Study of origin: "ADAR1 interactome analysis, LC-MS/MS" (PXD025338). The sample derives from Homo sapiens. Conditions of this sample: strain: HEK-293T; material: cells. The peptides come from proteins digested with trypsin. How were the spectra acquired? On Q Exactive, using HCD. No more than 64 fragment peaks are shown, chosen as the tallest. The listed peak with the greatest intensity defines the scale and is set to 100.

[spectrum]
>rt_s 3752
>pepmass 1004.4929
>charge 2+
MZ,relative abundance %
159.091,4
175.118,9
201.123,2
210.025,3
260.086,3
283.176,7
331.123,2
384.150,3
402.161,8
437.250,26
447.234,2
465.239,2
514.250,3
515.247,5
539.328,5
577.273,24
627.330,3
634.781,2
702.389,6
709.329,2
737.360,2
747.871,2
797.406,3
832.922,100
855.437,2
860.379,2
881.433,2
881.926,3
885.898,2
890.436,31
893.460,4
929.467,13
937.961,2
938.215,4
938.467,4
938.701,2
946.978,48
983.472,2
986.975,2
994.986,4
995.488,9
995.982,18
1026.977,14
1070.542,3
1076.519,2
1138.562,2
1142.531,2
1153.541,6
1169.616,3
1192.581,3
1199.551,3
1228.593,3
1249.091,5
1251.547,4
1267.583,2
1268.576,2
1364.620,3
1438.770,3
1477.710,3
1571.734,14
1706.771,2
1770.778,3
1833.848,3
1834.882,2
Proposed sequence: DIN(+0.98)AVLIDMERQGDVYR - 99%
Molecular formula: C85H138N24O30S; Calculated monoisotopic mass: 2006.9731 Da; Share of listed intensity explained: 71%
Fragment matches: [(175.12, "y1+"), (201.12, "a2+"), (437.25, "y3+"), (514.25, "b5+"), (577.27, "y9++"), (627.33, "b6+"), (634.78, "y10++"), (737.36, "y6+"), (747.87, "y12++"), (797.41, "y13++"), (832.92, "y14++"), (855.44, "b8+"), (881.43, "y15-H2O++"), (881.93, "y15-NH3++"), (890.44, "y15++"), (893.46, "y7+"), (938.47, "y16-NH3++"), (946.98, "y16++"), (995.49, "parent-H2O++"), (995.98, "parent-NH3++"), (1153.54, "y9+"), (1251.55, "y10-NH3+"), (1268.58, "y10+"), (1364.62, "y11-NH3+"), (1477.71, "y12-NH3+"), (1571.73, "b14+"), (1833.85, "b16+")]